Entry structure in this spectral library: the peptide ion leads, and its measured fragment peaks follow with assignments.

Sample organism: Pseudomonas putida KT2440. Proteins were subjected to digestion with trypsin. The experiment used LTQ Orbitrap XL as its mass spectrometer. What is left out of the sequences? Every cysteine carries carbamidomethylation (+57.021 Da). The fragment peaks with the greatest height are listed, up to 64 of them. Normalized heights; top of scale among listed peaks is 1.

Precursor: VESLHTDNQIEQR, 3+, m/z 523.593
110.07 0.15 (imm. H)
143.12 1.00
157.13 0.12
171.11 0.32
175.12 0.03 (y1)
185.13 0.16
201.12 0.41 (a2)
229.12 0.19 (b2)
303.18 0.20 (y2)
432.22 0.29 (y3)
531.28 0.42
545.30 0.19 (y4)
561.77 0.08 (y9-H2O++)
570.77 0.16 (y9++)
618.30 0.12 (y10-H2O++)
644.36 0.07
670.83 0.14 (y11++)
726.34 0.07 (y12-H2O++)
731.38 0.07
860.43 0.15
874.41 0.69
931.47 0.07
1003.47 0.15 (y8)
Reliability: firm, 99%

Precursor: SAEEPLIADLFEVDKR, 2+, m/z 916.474
129.10 0.10
136.07 0.56
159.08 0.37 (b2)
175.12 0.57 (y1)
183.15 0.34 (int PL-CO)
211.14 0.61 (int PL)
288.12 0.20 (b3)
303.21 0.42 (y2)
612.38 0.09
660.37 0.19
708.40 0.88 (y12++)
759.44 0.09
830.47 0.33
1014.60 0.09
1021.54 0.32 (y8)
1087.62 0.21
1092.56 1.00 (y9)
1095.66 0.59
1096.65 0.11
1205.64 0.36 (y10)
1415.78 0.88 (y12)
1507.86 0.09
Reliability: firm, 99%

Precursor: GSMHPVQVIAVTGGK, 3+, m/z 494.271
110.07 0.32 (imm. H)
129.10 0.57 (y1-H2O)
130.09 0.12 (y1-NH3)
147.11 0.21 (y1)
157.13 0.03
204.13 0.17 (y2)
240.13 0.08
261.16 0.26 (y3)
306.17 0.07
311.17 0.03
362.20 0.61 (y4)
369.17 0.17 (b7++)
413.16 0.15 (b4)
438.24 0.32
461.27 0.32 (y5)
532.31 1.00 (y6)
609.28 0.13 (b6)
611.33 0.04
645.39 0.39 (y7)
737.34 0.48 (b7)
744.46 0.04 (y8)
778.42 0.07
836.41 0.46 (b8)
Reliability: firm, 99%